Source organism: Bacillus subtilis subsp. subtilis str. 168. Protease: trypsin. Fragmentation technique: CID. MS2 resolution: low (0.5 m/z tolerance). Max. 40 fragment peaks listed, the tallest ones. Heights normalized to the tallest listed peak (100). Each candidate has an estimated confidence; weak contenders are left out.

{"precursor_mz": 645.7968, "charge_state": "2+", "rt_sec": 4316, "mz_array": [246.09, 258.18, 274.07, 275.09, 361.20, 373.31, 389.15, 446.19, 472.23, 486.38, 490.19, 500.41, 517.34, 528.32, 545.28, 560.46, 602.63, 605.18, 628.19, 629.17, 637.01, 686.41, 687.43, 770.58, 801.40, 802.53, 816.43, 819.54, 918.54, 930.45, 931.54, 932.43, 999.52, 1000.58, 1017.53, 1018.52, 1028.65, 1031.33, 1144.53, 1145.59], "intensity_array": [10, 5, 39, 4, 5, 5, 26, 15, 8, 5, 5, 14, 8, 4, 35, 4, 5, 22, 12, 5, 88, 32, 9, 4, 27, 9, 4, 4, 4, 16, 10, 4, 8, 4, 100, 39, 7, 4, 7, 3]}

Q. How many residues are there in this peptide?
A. Peptide length = 11 residues.

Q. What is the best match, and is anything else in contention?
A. SWSEDPDDVIK (high, 99%)

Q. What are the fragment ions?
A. 1017.53 y9, 637.01 precursor-H2O 2+, 274.07 b2, 1018.52 y9 13C, 686.41 y6, 801.40 y7, 605.18 b5, 930.45 y8, 500.41 y9-H2O 2+, 246.09 a2, 931.54 y8 13C, 802.53 y7 13C, 687.43 y6 13C, 472.23 b4-H2O, 999.52 y9-H2O, 1144.53 b10, 361.20 b3, 490.19 b4, 1000.58 y9-H2O 13C, 1031.33 b9, 1145.59 b10 13C

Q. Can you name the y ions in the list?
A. y6, y7, y8 and y9.

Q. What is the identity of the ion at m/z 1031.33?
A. m/z 1031.33 corresponds to b9, i.e. the first 9 residues (SWSEDPDDV), charge 1+.

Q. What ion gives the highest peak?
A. Peak m/z 1017.53 -> y9: the last 9 residues (SEDPDDVIK), charge 1+.